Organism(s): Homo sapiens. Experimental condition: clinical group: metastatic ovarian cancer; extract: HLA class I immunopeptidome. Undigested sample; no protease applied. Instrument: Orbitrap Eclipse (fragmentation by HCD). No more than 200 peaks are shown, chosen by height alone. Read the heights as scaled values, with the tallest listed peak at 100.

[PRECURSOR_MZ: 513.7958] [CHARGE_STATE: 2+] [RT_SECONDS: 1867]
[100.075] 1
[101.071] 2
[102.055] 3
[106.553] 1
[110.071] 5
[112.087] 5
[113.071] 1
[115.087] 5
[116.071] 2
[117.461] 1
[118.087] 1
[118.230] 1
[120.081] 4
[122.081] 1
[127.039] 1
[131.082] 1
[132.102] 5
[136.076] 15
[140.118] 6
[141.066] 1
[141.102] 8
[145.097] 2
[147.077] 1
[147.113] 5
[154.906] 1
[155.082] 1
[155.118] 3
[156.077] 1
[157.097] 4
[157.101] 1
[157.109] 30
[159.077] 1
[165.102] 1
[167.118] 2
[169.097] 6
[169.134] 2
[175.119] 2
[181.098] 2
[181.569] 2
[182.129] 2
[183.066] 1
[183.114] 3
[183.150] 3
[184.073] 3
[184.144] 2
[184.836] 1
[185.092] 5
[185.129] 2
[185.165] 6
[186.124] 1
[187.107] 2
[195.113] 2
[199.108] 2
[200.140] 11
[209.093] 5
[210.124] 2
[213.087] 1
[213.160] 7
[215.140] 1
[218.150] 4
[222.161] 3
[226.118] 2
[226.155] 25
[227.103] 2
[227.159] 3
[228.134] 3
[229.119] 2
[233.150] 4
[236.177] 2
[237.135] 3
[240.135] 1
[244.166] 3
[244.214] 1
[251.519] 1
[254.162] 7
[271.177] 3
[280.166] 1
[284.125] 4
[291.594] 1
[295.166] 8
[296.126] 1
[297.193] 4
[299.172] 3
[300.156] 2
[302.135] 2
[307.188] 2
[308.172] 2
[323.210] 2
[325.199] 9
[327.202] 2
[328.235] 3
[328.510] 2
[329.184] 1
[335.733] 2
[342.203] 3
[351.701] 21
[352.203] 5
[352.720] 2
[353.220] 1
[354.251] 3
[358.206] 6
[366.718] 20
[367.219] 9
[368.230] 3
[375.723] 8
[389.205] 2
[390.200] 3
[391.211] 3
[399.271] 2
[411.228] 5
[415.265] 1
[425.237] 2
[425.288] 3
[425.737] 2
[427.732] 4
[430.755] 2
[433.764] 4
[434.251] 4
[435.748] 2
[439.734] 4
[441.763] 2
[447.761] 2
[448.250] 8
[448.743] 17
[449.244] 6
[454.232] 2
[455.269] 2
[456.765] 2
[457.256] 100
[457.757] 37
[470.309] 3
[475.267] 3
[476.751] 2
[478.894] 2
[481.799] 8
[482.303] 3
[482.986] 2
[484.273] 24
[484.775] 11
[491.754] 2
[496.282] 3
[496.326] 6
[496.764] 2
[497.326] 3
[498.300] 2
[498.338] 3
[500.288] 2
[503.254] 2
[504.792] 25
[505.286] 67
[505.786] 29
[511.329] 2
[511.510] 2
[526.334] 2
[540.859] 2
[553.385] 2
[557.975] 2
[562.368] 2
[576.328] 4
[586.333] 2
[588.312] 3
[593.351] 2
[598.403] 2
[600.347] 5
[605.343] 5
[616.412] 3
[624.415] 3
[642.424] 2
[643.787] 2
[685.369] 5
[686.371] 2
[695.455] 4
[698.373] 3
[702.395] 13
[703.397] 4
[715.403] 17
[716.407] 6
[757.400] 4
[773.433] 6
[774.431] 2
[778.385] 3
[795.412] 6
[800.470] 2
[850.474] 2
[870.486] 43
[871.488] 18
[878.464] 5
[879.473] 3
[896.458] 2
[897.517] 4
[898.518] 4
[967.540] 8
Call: RPAPPGRYL, 0.99
Modifications: none
Elemental formula: C47H75N15O11
Monoisotopic mass: 1025.5770 Da
Error: -0.0 ppm
Matched intensity: 38%
Bonds covered: 7 of 8
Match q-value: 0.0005
Protein: Basic helix-loop-helix transcription factor scleraxis (SCX, Q7RTU7)
Species: Homo sapiens
Observed mass: 1025.577 Da
Stretches of unproven order: P5-G6
What each peak is: 112.087 imm(R-NH3), 132.102 y1, 136.076 imm(Y), 237.135 b2-NH3, 254.162 b2, 295.166 y2, 307.188 b3-H2O, 308.172 b3-NH3, 325.199 b3, 351.701 y6²⁺, 352.203 y6²⁺ M+1, 358.206 b7-NH3²⁺, 366.718 b7²⁺, 367.219 b7²⁺ M+1, 435.748 y8²⁺, 439.734 b8-NH3²⁺, 448.250 b8²⁺, 504.792 precursor-H2O²⁺, 505.286 precursor-NH3²⁺, 505.786 precursor-NH3²⁺ M+1, 576.328 b6, 588.312 y5-NH3, 605.343 y5, 685.369 y6-NH3, 686.371 y6-NH3 M+1, 702.395 y6, 703.397 y6 M+1, 715.403 b7-NH3, 716.407 b7-NH3 M+1, 773.433 y7, 774.431 y7 M+1, 870.486 y8, 871.488 y8 M+1, 878.464 b8-NH3, 879.473 b8-NH3 M+1